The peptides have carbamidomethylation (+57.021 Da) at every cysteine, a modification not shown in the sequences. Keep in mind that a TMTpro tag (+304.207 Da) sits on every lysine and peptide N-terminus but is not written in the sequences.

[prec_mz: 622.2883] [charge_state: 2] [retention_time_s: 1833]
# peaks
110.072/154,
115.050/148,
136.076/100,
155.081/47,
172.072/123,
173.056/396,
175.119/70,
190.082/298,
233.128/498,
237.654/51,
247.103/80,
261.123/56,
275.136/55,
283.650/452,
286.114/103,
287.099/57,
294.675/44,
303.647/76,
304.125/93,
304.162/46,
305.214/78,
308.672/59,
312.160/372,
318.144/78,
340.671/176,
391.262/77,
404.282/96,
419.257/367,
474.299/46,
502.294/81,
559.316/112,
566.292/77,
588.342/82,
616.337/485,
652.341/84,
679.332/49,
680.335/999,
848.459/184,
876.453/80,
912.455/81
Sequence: NM[Oxidation]GGPYGGGN, 0.99
Chemical formula: C45[13C]7H79N13[15N]2O18S; Error: -0.3 ppm; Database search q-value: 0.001; Source protein: Heterogeneous nuclear ribonucleoproteins A2/B1 (HNRNPA2B1, P22626); Protein positions: 326-335; Taxon: Homo sapiens; Precursor neutral mass: 1242.562 Da; Residues whose order the peaks leave open: P5-Y6, G9-N10
Labelled peaks:
mz,ion
680.335,b4
616.337,b4-CH4SO
173.056,y2-NH3
419.257,b1
190.082,y2
115.050,y1-H2O
172.072,y2-H2O
559.316,b3-CH4SO
286.114,y4-H2O
136.076,Y immonium
304.125,y4
652.341,a4
502.294,b2-CH4SO
876.453,b6-CH4SO
247.103,y3
305.214,intact tag
318.144,int GPY
391.262,a1
566.292,b2
287.099,y4-NH3

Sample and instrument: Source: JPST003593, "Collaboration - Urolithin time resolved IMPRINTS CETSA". The analysed material came from Homo sapiens. The sample: strain: HEK293; material: cells; fraction: 2. Proteolysis was carried out with trypsin. Recorded with HCD fragmentation (instrument: Q Exactive).